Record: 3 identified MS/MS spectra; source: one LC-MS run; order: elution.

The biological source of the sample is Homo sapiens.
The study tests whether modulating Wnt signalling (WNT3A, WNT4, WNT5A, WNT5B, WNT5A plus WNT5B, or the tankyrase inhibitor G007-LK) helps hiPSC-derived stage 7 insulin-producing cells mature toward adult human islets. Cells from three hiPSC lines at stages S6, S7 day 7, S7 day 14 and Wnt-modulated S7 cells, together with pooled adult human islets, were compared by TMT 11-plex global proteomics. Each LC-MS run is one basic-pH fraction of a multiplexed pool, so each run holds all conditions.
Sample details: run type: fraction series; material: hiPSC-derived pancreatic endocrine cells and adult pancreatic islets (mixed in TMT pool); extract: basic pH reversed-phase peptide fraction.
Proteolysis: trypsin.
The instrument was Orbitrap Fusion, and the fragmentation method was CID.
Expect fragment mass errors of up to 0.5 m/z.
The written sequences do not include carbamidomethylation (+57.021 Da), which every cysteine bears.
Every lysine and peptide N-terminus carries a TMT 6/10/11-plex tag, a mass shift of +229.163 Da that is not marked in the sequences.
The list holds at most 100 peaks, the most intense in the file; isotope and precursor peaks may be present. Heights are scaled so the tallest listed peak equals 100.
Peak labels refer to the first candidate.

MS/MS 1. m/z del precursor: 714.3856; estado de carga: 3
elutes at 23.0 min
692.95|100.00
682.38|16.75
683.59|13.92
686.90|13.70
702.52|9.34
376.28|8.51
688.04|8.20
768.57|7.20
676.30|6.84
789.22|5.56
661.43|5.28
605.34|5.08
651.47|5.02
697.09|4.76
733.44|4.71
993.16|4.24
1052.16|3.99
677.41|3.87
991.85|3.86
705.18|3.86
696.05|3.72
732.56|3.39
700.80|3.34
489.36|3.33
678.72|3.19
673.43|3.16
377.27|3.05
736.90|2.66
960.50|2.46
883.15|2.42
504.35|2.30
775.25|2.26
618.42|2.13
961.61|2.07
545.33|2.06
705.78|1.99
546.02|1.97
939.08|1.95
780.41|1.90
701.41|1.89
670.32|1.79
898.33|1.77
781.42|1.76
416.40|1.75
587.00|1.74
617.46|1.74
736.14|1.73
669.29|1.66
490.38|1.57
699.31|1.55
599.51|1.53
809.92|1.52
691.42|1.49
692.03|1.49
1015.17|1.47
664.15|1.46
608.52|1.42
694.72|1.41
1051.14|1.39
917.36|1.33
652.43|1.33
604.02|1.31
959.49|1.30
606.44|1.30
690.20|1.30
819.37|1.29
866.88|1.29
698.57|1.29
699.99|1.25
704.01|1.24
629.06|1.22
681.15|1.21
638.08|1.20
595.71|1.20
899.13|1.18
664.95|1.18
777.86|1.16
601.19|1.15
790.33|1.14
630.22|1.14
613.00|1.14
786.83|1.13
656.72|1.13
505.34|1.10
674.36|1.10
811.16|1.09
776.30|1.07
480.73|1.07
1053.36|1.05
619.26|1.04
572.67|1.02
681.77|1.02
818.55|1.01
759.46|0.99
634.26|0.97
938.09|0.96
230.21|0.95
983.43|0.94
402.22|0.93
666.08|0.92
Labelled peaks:
mz,ion
376.28,y1
504.35,y2
605.34,y3
676.30,y4
702.52,b2
960.50,b4
545.33,b5(2+)
768.57,b9(2+)
883.15,b11(2+)
377.27,y1 isotope
606.44,y3 isotope
677.41,y4 isotope
Possible peptides:
1) DKEEEM[Oxidation]EVATQK isolated at M+1, firm, 99%
PTMs: oxidation on M6 | Neutral mass: 2140.135 Da (M+1 peak) | Residues whose order the peaks leave open: D1-K2, M6-V8

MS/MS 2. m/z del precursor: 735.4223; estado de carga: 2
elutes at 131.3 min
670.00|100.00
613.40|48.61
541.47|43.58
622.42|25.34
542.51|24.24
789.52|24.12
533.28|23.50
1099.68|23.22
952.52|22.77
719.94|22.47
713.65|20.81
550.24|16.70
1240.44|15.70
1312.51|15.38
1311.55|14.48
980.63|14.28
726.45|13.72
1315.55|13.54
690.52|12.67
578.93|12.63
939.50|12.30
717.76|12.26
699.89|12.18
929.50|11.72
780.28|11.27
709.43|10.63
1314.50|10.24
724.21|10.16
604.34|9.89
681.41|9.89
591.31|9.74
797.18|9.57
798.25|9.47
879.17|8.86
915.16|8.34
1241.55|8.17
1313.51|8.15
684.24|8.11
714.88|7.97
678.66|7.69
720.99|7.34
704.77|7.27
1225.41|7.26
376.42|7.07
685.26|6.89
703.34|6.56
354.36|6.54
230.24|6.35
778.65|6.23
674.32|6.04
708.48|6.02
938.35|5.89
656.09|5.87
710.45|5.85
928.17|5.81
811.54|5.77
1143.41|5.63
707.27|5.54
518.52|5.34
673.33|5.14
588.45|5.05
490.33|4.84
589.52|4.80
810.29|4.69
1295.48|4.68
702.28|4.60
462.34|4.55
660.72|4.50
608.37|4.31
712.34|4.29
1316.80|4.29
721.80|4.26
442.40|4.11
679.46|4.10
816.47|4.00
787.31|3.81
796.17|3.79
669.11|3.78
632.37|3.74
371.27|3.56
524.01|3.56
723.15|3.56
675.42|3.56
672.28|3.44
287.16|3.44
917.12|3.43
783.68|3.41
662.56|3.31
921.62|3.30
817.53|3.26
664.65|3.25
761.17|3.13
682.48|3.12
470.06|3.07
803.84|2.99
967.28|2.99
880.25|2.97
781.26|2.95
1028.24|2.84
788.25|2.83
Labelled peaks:
mz,ion
371.27,y3
681.41,y5
980.63,y8
490.33,b2
591.31,b3
690.52,b4
789.52,b5
952.52,b6
1099.68,b7
354.36,y3-NH3
462.34,a2
726.45,prec-H2O(2+)
682.48,y5 isotope
Possible peptides:
1) PYTVVYFPVR, good, 90%
PTMs: only the fixed ones | Neutral mass: 1468.830 Da | Residues whose order the peaks leave open: P1-Y2, P8-R10

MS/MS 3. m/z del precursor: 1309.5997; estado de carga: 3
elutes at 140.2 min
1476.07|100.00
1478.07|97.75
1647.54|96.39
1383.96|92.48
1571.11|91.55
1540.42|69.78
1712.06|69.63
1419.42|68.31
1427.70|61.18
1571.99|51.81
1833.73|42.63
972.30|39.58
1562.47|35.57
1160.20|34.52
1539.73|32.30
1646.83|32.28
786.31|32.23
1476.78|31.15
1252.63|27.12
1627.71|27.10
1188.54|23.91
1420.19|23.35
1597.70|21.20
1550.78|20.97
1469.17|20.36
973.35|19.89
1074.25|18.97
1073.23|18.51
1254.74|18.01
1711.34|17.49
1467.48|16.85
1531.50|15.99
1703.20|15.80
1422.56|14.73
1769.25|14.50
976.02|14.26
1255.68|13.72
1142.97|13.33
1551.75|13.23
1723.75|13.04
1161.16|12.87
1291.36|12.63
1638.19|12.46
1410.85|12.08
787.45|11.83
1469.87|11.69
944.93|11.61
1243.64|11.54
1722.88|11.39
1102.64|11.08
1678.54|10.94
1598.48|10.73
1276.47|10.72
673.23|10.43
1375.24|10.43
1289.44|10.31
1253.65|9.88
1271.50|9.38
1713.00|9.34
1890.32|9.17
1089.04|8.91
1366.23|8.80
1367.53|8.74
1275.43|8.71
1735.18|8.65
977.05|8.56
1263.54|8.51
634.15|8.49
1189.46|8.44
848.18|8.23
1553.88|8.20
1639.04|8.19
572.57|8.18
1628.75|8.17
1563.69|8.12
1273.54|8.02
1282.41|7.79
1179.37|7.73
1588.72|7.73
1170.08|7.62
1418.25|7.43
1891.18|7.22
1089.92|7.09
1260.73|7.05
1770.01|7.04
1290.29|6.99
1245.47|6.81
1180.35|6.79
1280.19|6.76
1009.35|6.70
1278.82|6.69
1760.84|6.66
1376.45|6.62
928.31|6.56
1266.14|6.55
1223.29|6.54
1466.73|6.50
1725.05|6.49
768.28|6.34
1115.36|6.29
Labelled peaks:
mz,ion
634.15,y5
848.18,y7
976.02,y8
1089.04,y9
1289.44,y11
944.93,y14(2+)
1009.35,y15(2+)
1074.25,y16(2+)
1102.64,y17(2+)
1188.54,y19(2+)
1427.70,y23(2+)
1478.07,y24(2+)
1571.11,y25(2+)
1627.71,y26(2+)
1678.54,y27(2+)
673.23,b4
786.31,b5
972.30,b6
1073.23,b7
1275.43,b9
1422.56,b10
1419.42,b21(2+)
1476.07,b22(2+)
1540.42,b23(2+)
1597.70,b24(2+)
1647.54,b25(2+)
1712.06,b26(2+)
1769.25,b27(2+)
1833.73,b28(2+)
1179.37,y19-H2O(2+)
768.28,b5-H2O
1588.72,b24-H2O(2+)
1638.19,b25-H2O(2+)
1160.20,y10 or y18(2+)
1383.96,y22(2+) or b20(2+)
787.45,b5 isotope
973.35,b6 isotope
977.05,y8 isotope
1089.92,y9 isotope
1290.29,y11 isotope
Possible peptides:
1) DNLTLWTSDM[Oxidation]Q[Deamidated]GDGEEQNKEALQDVEDENQ, good, 85%
PTMs: oxidation on M10 and deamidation on Q11 | Neutral mass: 3925.777 Da | Residues whose order the peaks leave open: D1-L3, S8-D9, G12-D13, Q17-K19, E20-A21, N29-Q30